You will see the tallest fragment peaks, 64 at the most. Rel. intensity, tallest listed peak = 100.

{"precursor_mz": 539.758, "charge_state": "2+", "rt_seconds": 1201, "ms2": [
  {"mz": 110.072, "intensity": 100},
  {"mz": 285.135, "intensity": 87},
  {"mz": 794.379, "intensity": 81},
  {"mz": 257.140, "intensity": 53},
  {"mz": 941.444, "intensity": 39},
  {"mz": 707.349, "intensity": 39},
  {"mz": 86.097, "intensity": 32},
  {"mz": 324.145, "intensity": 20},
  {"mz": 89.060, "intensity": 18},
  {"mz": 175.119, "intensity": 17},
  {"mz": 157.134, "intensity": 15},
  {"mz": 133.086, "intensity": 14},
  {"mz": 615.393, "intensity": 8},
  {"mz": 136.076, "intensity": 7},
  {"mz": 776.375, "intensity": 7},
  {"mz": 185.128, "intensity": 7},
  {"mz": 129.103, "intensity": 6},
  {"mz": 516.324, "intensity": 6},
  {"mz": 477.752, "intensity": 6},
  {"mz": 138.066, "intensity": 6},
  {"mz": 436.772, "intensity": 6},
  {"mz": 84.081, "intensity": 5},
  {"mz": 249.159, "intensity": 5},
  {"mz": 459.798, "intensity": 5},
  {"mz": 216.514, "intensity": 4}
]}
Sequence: HFSPSFSNR
Conf.: 0.99
Calculated mass: 1077.4992 Da | Explained intensity: 71% | Bond coverage: 4 of 8 | Species: Saccharomyces cerevisiae | Neutral mass: 1077.501 Da
Peak annotations: {"y_1": 175.12, "y_6": 707.35, "y_7": 794.38, "y_8": 941.44, "b_2": 285.14, "y_7-H2O": 776.38, "a_2": 257.14, "Imm-H": 110.07}

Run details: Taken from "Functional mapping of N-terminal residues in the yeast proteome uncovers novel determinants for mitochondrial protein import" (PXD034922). The sample was prepared from Saccharomyces cerevisiae. IgG affinity purification of protein A-tagged NAT subunits with ribosomes; overnight trypsin digestion; nanoLC C18 50 cm column, 98 min gradient; Q Exactive Plus, positive mode, Top20 data-dependent HCD. The protease here was trypsin. Fragmentation was carried out by HCD.